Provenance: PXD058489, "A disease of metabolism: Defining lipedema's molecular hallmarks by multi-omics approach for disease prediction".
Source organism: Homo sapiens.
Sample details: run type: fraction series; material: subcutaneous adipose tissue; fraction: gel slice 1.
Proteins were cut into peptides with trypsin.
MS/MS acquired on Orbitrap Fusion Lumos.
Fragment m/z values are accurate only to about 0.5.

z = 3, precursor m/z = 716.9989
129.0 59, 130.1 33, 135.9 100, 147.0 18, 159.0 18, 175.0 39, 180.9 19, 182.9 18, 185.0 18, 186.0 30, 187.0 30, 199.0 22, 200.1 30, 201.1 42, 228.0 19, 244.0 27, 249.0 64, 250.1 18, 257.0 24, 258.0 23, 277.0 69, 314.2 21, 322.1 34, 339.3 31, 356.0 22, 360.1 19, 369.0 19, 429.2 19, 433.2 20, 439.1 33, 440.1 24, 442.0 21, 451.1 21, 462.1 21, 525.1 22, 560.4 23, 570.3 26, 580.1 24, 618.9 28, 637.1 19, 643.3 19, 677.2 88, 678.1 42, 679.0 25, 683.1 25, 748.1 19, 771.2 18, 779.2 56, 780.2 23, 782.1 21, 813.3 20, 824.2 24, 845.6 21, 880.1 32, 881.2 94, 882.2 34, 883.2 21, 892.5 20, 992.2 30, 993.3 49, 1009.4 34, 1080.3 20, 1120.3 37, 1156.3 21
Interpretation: GVM[Oxidation]EHLEQQAQGFPEEFR picked at isotope +1
Confidence: 0.90
Modified residues: oxidation on M3
Share of listed intensity explained: 29%
Backbone bonds with an ion: 9 of 17
Observed mass: 2147.975 Da (M+1 peak)
Peak labels:
881.2  y7
677.2  y5
129.0  a2
678.1  y5 13C
175.0  y1
322.1  y2
882.2  y7 13C
1009.4  y8
339.3  y5^2+
570.3  b10^2+ or b5
683.1  b6
824.2  y6
580.1  y4
451.1  y3